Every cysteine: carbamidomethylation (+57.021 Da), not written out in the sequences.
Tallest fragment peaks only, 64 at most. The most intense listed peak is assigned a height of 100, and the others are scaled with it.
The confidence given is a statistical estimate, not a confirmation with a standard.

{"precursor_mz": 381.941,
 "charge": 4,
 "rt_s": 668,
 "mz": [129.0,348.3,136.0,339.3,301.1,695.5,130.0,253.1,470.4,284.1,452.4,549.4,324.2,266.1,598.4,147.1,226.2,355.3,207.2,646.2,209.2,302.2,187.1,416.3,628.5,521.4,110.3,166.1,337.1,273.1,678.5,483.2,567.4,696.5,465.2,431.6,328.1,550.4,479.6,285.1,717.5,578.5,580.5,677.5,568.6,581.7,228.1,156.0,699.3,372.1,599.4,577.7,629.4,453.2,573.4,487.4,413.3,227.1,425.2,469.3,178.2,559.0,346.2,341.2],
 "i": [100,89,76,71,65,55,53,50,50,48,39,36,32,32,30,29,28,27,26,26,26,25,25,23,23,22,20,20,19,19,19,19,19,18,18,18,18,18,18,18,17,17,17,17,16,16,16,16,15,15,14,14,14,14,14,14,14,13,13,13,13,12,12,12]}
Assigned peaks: 147.1 [y1], 284.1 [y2], 355.3 [y3], 470.4 [y4], 598.4 [y5], 695.5 [y6], 348.3 [y6(2+)], 646.2 [y11(2+)], 487.4 [b4], 580.5 [y5-18], 469.3 [b4-18], 110.3 [imm H], 136.0 [imm Y], 599.4 [y5 isotope], 696.5 [y6 isotope]
Proposed peptides: {"AYHDETLPKDAHK": "high"}
PTMs: none; Matched intensity: 31%; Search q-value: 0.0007; Protein match: Phosphomethylpyrimidine synthase (thiC, A0AAX3WLL3); Order taken from the database: A1-Y2, H3-D4, E5-L7

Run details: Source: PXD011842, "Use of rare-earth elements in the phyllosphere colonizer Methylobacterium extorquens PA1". Biological source: Methylorubrum extorquens PA1. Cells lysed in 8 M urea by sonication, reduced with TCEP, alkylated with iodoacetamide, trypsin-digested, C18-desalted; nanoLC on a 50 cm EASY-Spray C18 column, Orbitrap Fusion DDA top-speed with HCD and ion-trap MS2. Recorded for this sample: strain: PA1; material: bacterial cells. Peptides were generated by digestion with trypsin. Acquisition: HCD on Orbitrap Fusion. Fragment tolerance: 0.5 m/z.